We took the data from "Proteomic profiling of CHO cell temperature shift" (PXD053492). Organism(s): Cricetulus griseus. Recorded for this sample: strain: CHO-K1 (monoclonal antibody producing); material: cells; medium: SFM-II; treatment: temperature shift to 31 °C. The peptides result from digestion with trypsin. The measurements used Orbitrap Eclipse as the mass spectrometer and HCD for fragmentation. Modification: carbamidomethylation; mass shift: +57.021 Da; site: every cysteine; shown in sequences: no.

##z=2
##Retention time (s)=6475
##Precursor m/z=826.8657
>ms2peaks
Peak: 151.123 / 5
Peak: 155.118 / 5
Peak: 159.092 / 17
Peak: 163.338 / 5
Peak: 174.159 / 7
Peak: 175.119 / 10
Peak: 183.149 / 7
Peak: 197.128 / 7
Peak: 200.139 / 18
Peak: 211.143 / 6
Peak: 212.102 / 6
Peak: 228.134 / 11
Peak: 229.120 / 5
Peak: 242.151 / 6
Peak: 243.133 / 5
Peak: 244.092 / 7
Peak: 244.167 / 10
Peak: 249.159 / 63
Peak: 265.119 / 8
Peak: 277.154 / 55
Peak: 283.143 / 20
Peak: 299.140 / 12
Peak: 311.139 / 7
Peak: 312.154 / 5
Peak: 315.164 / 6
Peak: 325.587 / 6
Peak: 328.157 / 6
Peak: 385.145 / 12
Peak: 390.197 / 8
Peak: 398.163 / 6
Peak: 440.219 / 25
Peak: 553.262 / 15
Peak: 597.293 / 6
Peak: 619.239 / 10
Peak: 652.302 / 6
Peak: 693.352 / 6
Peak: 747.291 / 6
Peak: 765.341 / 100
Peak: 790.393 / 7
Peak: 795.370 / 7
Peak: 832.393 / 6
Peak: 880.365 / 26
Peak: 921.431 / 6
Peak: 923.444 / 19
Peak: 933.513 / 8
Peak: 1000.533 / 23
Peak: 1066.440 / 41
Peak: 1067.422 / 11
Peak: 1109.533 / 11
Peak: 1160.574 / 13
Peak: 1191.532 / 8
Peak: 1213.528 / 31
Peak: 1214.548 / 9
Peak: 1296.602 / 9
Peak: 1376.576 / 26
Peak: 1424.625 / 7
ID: LYYFWDPDYQDK (confidence 0.99)
Modified residues: none
Elemental formula: C81H101N15O23
Calculated mass: 1651.7195 Da
Error: -1.6 ppm
Matched intensity: 57%
Backbone bonds with an ion: 7 of 11
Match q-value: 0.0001
Assigned peaks:
immonium W 159.09
internal QD 244.09
a2+ 249.16
b2+ 277.15
internal YF-CO 283.14
internal YF 311.14
y3+ 390.20
b3+ 440.22
y4+ 553.26
internal PDYQD 619.24
y6+ 765.34
y7+ 880.37
y8+ 1066.44
y9+ 1213.53
y10+ 1376.58